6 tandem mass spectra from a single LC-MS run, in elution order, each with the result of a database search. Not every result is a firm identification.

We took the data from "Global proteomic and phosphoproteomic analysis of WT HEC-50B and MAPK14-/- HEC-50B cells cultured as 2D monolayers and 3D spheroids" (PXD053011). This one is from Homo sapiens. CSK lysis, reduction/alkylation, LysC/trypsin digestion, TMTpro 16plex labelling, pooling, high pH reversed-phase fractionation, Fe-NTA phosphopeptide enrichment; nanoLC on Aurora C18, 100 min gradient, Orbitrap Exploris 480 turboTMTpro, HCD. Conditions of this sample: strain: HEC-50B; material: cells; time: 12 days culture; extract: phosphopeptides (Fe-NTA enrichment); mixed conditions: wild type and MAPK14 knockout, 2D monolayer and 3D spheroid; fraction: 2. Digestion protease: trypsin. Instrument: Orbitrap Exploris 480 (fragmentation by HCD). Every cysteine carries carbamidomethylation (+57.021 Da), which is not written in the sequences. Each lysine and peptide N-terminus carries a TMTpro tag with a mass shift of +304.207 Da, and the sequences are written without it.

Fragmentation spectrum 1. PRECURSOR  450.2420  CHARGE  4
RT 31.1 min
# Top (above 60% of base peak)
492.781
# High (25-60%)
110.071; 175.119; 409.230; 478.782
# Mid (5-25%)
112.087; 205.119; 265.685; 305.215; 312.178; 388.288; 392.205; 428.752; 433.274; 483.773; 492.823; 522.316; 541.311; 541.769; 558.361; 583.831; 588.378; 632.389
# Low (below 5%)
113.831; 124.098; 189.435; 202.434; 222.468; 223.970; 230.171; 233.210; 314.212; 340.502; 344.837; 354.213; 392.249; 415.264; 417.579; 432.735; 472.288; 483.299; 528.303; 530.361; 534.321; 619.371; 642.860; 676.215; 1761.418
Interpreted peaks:
  175.119 y1 +R
  312.178 y2 +H
  409.230 y3 +P
  205.119 y3 2+
  522.316 y4 +L
  619.371 y5 +P
  433.274 b1 +Q
  534.321 b2 +T
  541.769 b6 2+
  392.205 y3-NH3
  583.831 y10-H3PO4 2+
  428.752 b5-H3PO4 2+
  492.781 b6-H3PO4 2+
  541.311 b7-H3PO4 2+
  110.071 imm. H
  112.087 imm. R-NH3
  305.215 cleaved tag
Candidate: QTPS[Phospho]RQPPLPHR - confident
Order taken from the database: P3-Q6

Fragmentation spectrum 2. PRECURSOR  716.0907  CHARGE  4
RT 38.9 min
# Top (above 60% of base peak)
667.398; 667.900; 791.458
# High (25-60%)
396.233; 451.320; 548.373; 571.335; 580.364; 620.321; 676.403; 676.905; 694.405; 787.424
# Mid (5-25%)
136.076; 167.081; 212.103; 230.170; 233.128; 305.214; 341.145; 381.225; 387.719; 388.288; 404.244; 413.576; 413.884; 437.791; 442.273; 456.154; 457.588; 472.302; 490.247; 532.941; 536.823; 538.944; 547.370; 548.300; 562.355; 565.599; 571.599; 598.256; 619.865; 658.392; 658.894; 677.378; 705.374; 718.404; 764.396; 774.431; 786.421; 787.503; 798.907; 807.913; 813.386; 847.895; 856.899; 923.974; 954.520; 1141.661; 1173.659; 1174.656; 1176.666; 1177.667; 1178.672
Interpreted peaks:
  451.320 y1 +K
  580.364 y2 +E
  694.405 y3 +N
  791.458 y4 +P
  396.233 y4 2+
  954.520 y5 +Y
  442.273 b1 +H
  437.791 b2 2+ +K
  562.355 y2-H2O
  677.378 y3-NH3
  774.431 y4-NH3
  387.719 y4-NH3 2+
  472.302 b3-H3PO4 2+
  536.823 b4-H3PO4 2+
  620.321 b5-H3PO4 2+
  813.386 b8-H3PO4 2+
  856.899 b9-H3PO4 2+
  341.145 internal PNE
  136.076 imm. Y
  305.214 cleaved tag
Candidate: HKS[Phospho]ES[Phospho]PCESPYPNEK - confident
Order taken from the database: S3-P10

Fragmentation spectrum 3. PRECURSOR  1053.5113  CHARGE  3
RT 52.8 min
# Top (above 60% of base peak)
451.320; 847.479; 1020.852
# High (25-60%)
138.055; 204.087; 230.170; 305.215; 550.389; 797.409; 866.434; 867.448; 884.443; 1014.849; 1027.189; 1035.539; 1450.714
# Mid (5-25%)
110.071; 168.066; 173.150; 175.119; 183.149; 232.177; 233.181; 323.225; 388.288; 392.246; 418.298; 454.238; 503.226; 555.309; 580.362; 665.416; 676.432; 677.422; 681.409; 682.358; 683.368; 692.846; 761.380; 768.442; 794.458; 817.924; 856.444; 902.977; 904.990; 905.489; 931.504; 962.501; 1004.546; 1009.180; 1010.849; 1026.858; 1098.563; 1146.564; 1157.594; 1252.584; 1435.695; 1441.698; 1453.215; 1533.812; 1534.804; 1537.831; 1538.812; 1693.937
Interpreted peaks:
  451.320 y1 +K
  580.362 y2 +E
  681.409 y3 +T
  768.442 y4 +S
  931.504 y5 +Y
  1157.594 y7 +PE
  1693.937 y12
  847.479 y12 2+
  904.990 y13 2+ +D
  962.501 y14 2+ +D
  392.246 b1 +S
  555.309 b2 +Y
  683.368 b3 +Q
  797.409 b4 +N
  884.443 b5 +S
  866.434 b5-H2O
  1252.584 b9-H3PO4
  856.444 a5
  1020.852 parent-H3PO4 3+
  305.215 cleaved tag
  905.489 y13 2+ M+1
Candidate: SYQNSPSS[Phospho]DDGIRPLPEYSTEK - possible; or SYQNSPS[Phospho]SDDGIRPLPEYSTEK - unlikely; or SYQNS[Phospho]PSSDDGIRPLPEYSTEK - unlikely
The fragments leave the site open.

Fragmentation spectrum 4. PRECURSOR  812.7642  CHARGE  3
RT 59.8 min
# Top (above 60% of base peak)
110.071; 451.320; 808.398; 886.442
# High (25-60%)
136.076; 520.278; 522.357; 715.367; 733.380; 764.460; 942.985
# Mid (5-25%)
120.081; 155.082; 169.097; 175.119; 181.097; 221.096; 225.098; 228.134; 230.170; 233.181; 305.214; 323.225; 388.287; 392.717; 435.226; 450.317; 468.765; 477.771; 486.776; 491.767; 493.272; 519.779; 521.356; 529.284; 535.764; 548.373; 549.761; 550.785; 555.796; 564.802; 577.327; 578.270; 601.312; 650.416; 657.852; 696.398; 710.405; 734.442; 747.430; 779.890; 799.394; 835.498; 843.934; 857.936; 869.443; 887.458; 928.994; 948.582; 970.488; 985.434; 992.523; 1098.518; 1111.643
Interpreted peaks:
  451.320 y1 +K
  522.357 y2 +A
  650.416 y3 +Q
  764.460 y4 +N
  835.498 y5 +A
  948.582 y6 +L
  1111.643 y7 +Y
  577.327 b3 +TGN
  985.434 b7
  1098.518 b8 +I
  747.430 y4-NH3
  733.380 b5-H3PO4
  887.458 b7-H3PO4
  228.134 internal GIG
  136.076 imm. Y
  305.214 cleaved tag
Candidate: TGNSS[Phospho]PGIGAVYLANQAK - likely; or TGNS[Phospho]SPGIGAVYLANQAK - unlikely
The fragments leave the site open.

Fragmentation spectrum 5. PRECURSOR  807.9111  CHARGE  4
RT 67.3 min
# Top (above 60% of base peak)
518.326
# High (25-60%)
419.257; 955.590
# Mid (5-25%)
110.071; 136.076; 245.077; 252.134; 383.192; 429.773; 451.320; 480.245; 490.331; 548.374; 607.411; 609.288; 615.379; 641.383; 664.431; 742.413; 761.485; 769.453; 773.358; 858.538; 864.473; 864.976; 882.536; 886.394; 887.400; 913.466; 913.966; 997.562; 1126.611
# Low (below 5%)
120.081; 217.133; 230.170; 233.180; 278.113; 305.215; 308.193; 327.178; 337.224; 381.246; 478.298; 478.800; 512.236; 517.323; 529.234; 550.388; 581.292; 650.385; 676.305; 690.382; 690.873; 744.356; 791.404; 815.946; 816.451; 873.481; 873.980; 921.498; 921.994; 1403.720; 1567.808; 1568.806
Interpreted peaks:
  451.320 y1 +K
  550.388 y2 +V
  607.411 y3 +G
  664.431 y4 +G
  761.485 y5 +P
  381.246 y5 2+
  858.538 y6 +P
  429.773 y6 2+
  955.590 y7 +P
  478.298 y7 2+
  791.404 y12 2+
  913.466 y14 2+ +PF
  419.257 b1 +N
  518.326 b2 +V
  615.379 b3 +P
  769.453 b5 +PG
  882.536 b6 +L
  997.562 b7 +D
  1126.611 b8 +E
  1403.720 b10 +YN
  641.383 y10-H3PO4 2+
  742.413 y12-H3PO4 2+
  815.946 y13-H3PO4 2+
  864.473 y14-H3PO4 2+
  921.498 y15-H3PO4 2+
  490.331 a2
  245.077 internal DE
  252.134 internal PPG
  278.113 internal YN
  383.192 internal PGLD
  480.245 internal PPGLD
  512.236 internal PGLDE
  609.288 internal PPGLDE
  120.081 imm. F
  136.076 imm. Y
  305.215 cleaved tag
  478.800 y7 2+ M+1
  816.451 y13-H3PO4 2+ M+1
  864.976 y14-H3PO4 2+ M+1
  913.966 y14 2+ M+1
  921.994 y15-H3PO4 2+ M+1
Candidate: NVPPGLDEYNPFSDSRT[Phospho]PPPGGVK - likely; or NVPPGLDEYNPFSDS[Phospho]RTPPPGGVK - unlikely; or NVPPGLDEYNPFS[Phospho]DSRTPPPGGVK - unlikely
The fragments leave the site open.

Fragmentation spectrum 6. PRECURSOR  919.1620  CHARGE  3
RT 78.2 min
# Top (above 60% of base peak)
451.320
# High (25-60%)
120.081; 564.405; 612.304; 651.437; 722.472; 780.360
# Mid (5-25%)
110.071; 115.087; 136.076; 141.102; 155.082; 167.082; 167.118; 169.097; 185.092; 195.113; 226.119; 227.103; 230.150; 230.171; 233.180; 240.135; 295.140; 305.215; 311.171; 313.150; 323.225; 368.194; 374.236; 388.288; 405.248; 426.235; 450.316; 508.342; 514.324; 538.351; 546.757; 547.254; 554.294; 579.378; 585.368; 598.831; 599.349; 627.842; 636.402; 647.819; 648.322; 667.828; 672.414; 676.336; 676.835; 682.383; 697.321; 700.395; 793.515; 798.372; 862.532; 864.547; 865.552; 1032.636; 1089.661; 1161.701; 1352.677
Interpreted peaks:
  451.320 y1 +K
  564.405 y2 +I
  651.437 y3 +S
  722.472 y4 +A
  793.515 y5 +A
  864.547 y6 +A
  1032.636 y8 +PA
  1089.661 y9 +G
  697.321 b3 +S[Phospho]PQ
  798.372 b4 +T
  599.349 b3-H3PO4
  700.395 b4-H3PO4
  780.360 b4-H2O
  141.102 internal PA-CO
  155.082 internal GP
  167.082 internal PS-H2O
  169.097 internal PA
  185.092 internal PS
  226.119 internal PQ
  240.135 internal PAA
  295.140 internal PSQ-H2O
  311.171 internal PAAA
  313.150 internal PSQ
  426.235 internal PSQL
  554.294 internal PSQLAG
  305.215 cleaved tag
  865.552 y6 M+1
Candidate: S[Phospho]PQTPSQLAGMLAGPAAAASIK - probable
Order taken from the database: S1-Q3, P5-A13, P15-A16